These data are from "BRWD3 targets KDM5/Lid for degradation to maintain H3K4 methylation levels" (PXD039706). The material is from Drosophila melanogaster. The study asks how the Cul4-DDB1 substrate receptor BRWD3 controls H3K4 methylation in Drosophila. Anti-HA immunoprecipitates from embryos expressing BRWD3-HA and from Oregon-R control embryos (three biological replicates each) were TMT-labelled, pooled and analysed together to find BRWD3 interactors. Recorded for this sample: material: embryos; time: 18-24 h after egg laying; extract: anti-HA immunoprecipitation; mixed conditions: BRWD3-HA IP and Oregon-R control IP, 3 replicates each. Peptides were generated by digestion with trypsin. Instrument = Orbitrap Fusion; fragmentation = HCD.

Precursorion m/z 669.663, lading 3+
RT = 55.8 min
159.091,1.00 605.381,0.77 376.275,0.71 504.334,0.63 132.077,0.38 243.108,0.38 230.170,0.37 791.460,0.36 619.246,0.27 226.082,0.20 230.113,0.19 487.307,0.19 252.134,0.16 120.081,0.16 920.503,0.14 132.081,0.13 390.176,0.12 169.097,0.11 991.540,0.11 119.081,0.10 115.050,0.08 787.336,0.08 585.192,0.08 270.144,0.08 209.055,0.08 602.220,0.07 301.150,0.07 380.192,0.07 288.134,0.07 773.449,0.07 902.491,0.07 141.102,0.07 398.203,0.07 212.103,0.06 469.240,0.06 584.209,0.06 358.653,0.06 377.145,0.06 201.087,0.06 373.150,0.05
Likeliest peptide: NQFNDPATQAEWTQK(+229.16)
How sure: very strong
Alternatives: none
Modified residues: a TMT 6/10/11-plex tag on K15; Calculated monoisotopic mass: 2005.9697 Da; Bond coverage: 10 of 14; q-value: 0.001
Marked peaks: F immonium (120.081), PA-CO internal (141.102), W immonium (159.091), PA internal (169.097), AE internal (201.087), TQ-H2O internal (212.103), b2-NH3 (226.082), TQ internal (230.113), cleaved tag (230.170), b2 (243.108), PAT-H2O internal (252.134), PAT internal (270.144), WT internal (288.134), ATQ internal (301.150), b3-NH3 (373.150), y1 (376.275), FND internal (377.145), b3 (390.176), PATQ internal (398.203), PATQA internal (469.240), y2-NH3 (487.307), y2 (504.334), b5-NH3 (602.220), y3 (605.381), b5 (619.246), y4-H2O (773.449), b7 (787.336), y4 (791.460), y5-H2O (902.491), y5 (920.503), y6 (991.540)